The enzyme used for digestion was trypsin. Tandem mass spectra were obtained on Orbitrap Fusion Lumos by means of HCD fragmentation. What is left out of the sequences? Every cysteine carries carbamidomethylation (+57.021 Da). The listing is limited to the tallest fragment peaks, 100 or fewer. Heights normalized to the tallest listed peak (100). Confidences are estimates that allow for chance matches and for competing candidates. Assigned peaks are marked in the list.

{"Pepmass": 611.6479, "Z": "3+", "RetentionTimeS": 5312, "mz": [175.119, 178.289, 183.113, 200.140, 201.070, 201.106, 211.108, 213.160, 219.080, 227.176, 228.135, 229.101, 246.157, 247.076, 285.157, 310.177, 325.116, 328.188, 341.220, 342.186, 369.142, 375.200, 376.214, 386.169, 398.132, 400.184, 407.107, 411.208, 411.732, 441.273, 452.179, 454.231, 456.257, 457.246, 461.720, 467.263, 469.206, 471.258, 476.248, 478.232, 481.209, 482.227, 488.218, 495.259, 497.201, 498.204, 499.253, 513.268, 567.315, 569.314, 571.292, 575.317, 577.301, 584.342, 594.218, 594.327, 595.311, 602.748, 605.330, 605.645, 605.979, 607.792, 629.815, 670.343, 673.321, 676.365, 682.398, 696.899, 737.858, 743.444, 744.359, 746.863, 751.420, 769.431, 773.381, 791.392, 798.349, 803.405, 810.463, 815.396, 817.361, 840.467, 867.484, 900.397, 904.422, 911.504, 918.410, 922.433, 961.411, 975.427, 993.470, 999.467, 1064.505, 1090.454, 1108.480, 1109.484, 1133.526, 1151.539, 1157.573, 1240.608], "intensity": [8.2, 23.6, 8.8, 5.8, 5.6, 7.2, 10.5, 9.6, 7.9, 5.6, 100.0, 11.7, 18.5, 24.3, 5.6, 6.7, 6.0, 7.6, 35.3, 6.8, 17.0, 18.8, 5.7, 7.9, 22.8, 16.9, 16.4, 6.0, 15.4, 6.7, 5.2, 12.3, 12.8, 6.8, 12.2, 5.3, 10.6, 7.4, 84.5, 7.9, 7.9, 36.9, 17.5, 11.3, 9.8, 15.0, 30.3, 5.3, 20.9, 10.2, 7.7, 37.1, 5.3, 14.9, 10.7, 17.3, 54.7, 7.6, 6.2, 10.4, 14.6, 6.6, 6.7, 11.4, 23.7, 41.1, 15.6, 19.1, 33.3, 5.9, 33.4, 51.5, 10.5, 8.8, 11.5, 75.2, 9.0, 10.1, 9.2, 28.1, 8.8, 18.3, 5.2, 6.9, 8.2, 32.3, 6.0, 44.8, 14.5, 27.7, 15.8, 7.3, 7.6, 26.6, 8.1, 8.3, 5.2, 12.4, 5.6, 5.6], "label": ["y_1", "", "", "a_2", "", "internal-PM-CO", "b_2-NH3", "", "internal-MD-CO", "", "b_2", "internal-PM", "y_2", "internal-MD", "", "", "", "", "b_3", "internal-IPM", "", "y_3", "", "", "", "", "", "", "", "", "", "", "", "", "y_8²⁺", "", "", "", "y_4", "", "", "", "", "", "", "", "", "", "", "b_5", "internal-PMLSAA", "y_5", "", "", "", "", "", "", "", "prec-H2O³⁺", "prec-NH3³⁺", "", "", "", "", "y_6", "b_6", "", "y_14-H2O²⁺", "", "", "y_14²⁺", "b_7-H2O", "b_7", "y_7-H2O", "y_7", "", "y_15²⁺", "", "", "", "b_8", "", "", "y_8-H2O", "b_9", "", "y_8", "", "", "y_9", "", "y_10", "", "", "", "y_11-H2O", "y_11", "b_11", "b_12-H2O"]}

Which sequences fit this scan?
{"LNIPMLSAAMDTVTEAR": "99%"}

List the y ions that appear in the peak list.
y1, y2, y3, y4, y5, y6, y7, y8, y9, y10, y11, y14 and y15.